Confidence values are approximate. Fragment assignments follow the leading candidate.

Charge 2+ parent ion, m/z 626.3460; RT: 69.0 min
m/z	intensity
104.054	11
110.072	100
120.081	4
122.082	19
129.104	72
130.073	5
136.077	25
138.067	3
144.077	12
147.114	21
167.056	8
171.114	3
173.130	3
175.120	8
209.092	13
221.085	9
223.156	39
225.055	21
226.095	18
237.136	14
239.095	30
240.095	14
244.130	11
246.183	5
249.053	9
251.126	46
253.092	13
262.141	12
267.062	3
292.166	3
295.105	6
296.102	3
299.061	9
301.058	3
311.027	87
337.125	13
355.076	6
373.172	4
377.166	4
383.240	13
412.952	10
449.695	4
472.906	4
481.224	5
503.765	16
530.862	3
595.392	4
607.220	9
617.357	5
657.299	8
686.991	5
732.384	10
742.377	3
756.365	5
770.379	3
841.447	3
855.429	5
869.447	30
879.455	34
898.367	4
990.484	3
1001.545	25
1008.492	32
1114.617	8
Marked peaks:
- 110.07: immonium H
- 120.08: immonium F
- 129.10: y1-H2O
- 147.11: y1
- 223.16: a2
- 246.18: y2
- 383.24: y3
- 503.77: b9^2
- 595.39: y5
- 657.30: b6
- 770.38: b7
- 869.45: b8
- 1001.55: y9
- 1114.62: y10
Peptide: HLGSFDIVHVK (confidence 99%)
Chemical formula: C58H90N16O15 | Precursor error: +0.2 ppm | Explained intensity: 37% | Cleavages seen: 7 of 10 | Residues the ladder does not order: G3-D6

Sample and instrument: Sample from Paramecium tetraurelia. The study examines the role of the Spt4-Spt5 elongation complex in germline non-coding transcription during meiosis in Paramecium tetraurelia. Cells expressing 3xFLAG-tagged Spt4mB or Spt5m, and control cells, were harvested at the start of the sexual cycle, and anti-FLAG pull-downs were analysed by mass spectrometry to identify interacting proteins. Conditions of this sample: material: whole-cell extract; time: beginning of sexual cycle (meiosis); medium: WGP medium, then starved; extract: anti-FLAG immunoprecipitate. enzyme=trypsin. Run on Q Exactive.